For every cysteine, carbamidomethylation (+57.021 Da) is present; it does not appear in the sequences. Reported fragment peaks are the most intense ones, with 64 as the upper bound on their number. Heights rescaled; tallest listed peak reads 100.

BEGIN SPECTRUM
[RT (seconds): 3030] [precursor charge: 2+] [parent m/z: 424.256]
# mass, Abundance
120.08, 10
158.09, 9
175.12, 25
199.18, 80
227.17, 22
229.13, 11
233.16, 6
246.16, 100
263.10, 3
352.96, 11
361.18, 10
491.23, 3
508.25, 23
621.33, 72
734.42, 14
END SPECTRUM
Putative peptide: LIIFDAR - 99%
Formula: C40H66N10O10; Bond coverage: 6 of 6; From protein: Phosphatidylinositol-3-phosphate phosphatase MTMR1 (MTMR1, Q13613); Neutral mass: 846.497 Da; Stretches of unproven order: none
Marked peaks:
- y1, 175.12
- y2, 246.16
- y3, 361.18
- y4, 508.25
- y5, 621.33
- y6, 734.42
- b2, 227.17
- y1-17, 158.09
- y2-17, 229.13
- y4-17, 491.23
- a2, 199.18
- internal FD, 263.10
- imm. F, 120.08

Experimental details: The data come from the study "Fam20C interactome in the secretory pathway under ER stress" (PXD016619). Source species: Homo sapiens. Recorded for this sample: strain: HepG2; material: cells; genotype: FLAG-tagged Fam20C overexpression; extract: anti-FLAG immunoprecipitation, in-gel digest. The enzyme used for digestion was trypsin. Mass spectrometer Q Exactive, fragmentation HCD.